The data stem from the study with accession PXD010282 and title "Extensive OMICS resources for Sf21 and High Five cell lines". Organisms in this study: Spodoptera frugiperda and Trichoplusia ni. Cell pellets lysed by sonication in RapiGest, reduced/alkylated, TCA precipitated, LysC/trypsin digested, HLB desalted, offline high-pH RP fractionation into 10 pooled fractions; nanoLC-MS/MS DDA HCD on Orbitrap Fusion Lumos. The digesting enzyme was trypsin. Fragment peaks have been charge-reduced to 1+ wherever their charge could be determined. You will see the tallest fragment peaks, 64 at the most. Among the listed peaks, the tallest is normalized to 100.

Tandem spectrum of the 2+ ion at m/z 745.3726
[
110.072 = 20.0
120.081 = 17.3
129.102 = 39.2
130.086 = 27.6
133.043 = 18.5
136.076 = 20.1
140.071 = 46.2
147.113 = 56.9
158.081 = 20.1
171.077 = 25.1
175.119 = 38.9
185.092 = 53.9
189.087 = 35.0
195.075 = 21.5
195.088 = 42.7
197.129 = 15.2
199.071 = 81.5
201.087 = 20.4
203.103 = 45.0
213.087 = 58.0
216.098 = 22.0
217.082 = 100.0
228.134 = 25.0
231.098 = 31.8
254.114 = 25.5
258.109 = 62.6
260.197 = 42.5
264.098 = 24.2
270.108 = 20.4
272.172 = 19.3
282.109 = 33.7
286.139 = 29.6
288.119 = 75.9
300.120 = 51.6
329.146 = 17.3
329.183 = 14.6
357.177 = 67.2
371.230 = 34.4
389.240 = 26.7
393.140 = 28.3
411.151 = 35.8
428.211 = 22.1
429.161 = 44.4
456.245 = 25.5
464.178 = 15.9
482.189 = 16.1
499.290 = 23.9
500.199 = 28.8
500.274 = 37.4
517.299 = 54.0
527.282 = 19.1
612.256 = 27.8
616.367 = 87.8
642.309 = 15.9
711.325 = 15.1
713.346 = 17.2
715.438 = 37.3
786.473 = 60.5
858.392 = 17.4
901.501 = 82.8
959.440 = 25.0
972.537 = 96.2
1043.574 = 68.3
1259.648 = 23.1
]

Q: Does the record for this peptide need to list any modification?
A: None to report.

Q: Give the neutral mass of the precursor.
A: 1488.731 Da, found by subtracting 1.00728 from the m/z and multiplying the difference by 2.

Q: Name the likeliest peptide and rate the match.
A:
#1 ETSEAADAVVQEIK 0.99

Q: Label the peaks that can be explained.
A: 147.113 y(1)+ +K, 260.197 y(2)+ +I, 389.240 y(3)+ +E, 517.299 y(4)+ +Q, 616.367 y(5)+ +V, 715.438 y(6)+ +V, 786.473 y(7)+ +A, 901.501 y(8)+ +D, 972.537 y(9)+ +A, 1043.574 y(10)+ +A, 1259.648 y(12)+ +SE, 231.098 b(2)+ +ET, 129.102 y(1)-H2O+, 130.086 y(1)-NH3+, 371.230 y(3)-H2O+, 499.290 y(4)-H2O+, 500.274 y(4)-NH3+, 213.087 b(2)-H2O+, 300.120 b(3)-H2O+, 429.161 b(4)-H2O+, 500.199 b(5)-H2O+, 203.103 a(2)+, 171.077 internal TS-H2O, 189.087 internal TS, 199.071 internal SE-H2O, 201.087 internal EA, 217.082 internal SE, 228.134 internal VQ, 258.109 internal QE, 270.108 internal SEA-H2O, 286.139 internal DAV, 288.119 internal SEA, 329.146 internal AADA, 357.177 internal VQE, 456.245 internal VVQE

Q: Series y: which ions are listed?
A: y1, y2, y3, y4, y5, y6, y7, y8, y9, y10 and y12.

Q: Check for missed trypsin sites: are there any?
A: No missed sites.